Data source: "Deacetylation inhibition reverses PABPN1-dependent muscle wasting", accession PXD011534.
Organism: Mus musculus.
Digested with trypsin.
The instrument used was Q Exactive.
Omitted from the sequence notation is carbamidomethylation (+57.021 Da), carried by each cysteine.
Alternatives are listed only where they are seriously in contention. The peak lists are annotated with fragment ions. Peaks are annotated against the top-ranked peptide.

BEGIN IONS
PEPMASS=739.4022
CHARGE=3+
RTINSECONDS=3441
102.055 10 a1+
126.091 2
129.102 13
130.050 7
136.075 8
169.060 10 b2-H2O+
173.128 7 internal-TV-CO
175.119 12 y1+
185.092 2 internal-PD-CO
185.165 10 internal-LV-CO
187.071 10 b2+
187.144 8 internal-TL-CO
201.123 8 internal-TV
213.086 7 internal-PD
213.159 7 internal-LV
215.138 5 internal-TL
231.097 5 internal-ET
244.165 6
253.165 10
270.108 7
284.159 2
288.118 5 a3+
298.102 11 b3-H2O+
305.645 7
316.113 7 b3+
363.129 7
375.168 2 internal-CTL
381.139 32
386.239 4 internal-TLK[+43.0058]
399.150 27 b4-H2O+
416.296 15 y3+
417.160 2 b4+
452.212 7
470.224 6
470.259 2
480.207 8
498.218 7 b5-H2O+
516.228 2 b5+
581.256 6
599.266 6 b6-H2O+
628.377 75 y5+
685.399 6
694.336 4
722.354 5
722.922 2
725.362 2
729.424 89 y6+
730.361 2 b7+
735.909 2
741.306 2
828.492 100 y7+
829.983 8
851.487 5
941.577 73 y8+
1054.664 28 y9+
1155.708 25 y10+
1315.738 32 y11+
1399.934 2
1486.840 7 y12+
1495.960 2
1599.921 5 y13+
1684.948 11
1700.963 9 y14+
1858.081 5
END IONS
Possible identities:
1. EGETVTLK[+43.0058]CTLLVTPDLKR	90%
Formula: C95H166N26O32S; Precursor mass error: -1.6 ppm; Protein match: Myomesin 2 (Myom2, Q14BI5); Order not fixed by the main ion series: E1-G2, P15-D16, L17-K18